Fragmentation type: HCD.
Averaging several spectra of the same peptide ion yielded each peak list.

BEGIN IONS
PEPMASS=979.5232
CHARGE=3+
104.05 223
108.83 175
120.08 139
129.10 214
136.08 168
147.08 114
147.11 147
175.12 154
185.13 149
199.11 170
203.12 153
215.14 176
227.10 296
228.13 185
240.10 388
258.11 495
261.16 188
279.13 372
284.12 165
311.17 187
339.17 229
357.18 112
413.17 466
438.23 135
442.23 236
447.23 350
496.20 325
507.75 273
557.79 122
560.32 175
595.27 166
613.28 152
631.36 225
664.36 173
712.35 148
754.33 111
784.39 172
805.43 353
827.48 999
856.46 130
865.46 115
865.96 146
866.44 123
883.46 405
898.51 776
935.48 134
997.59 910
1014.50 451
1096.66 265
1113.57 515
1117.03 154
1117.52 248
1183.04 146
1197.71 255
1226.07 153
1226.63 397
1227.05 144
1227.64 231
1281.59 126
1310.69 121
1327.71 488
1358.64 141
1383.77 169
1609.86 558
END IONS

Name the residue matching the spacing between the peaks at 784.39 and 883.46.
Measured gap 99.07 versus residue mass 99.07: a match to valine (V).

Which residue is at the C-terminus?
Residue: lysine (K).

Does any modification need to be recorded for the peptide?
No modifications to list.

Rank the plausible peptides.
LAGADKNNVMVITPEGETVVAPVALWNK, confident

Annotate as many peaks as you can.
104.05 → immonium M
129.10 → y1-H2O
147.11 → y1
185.13 → b2
199.11 → TP internal
215.14 → IT internal
227.10 → PE internal
261.16 → y2
284.12 → PEG internal
413.17 → PEGE internal
442.23 → b9²⁺
447.23 → y3
507.75 → b10²⁺
560.32 → y4
613.28 → PEGETV internal
631.36 → y5
664.36 → b13²⁺
784.39 → b8
805.43 → y15²⁺
827.48 → y7
865.46 → b9-H2O
866.44 → b9-NH3
883.46 → b9
898.51 → y8
997.59 → y9
1014.50 → b10
1096.66 → y10
1113.57 → b11
1197.71 → y11
1310.69 → b13-NH3
1327.71 → b13
1383.77 → y13
1609.86 → y15

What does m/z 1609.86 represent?
Peak m/z 1609.86 -> y15: the last 15 residues (PEGETVVAPVALWNK), charge 1+.

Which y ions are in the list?
y1, y2, y3, y4, y5, y7, y8, y9, y10, y11, y13 and y15.